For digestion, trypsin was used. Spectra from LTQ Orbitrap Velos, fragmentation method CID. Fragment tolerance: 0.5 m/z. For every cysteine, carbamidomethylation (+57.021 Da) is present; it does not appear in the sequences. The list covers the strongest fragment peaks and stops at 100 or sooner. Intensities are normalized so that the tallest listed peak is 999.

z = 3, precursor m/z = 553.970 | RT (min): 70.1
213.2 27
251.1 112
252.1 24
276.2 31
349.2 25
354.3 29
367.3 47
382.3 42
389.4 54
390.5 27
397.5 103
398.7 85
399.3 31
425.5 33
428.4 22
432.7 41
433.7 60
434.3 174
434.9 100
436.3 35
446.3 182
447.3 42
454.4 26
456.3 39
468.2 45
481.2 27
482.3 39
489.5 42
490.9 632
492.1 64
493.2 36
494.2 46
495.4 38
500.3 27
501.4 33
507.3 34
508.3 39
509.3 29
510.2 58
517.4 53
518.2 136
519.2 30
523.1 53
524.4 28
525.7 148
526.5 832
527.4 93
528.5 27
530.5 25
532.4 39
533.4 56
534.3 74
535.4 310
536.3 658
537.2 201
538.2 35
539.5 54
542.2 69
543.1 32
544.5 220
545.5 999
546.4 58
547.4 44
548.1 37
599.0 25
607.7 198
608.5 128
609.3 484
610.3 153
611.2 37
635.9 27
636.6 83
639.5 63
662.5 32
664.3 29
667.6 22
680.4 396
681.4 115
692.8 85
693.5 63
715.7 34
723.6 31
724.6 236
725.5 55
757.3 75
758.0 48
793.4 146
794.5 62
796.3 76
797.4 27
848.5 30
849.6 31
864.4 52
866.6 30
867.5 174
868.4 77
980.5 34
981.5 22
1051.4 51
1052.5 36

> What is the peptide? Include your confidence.
IVNEPTAAALAYGIEK
Confidence: 99%

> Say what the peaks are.
213.2 (b2), 276.2 (y2), 397.5 (y7++), 432.7 (y8++), 434.3 (b9++), 446.3 (y4), 447.3 (y4 13C), 456.3 (b4), 490.9 (b10++), 526.5 (b11++), 536.3 (b5-NH3), 537.2 (b5-NH3 13C), 545.5 (y11-H2O++), 607.7 (b12++), 609.3 (y5), 610.3 (y5 13C), 636.6 (b13++), 680.4 (y6), 681.4 (y6 13C), 692.8 (b14++), 724.6 (y14++), 793.4 (y7), 794.5 (y7 13C), 796.3 (b8), 797.4 (b8 13C), 864.4 (y8), 867.5 (b9), 868.4 (b9 13C), 980.5 (b10), 981.5 (b10 13C)

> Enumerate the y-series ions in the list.
y2, y4, y5, y6, y7, y8 and y14.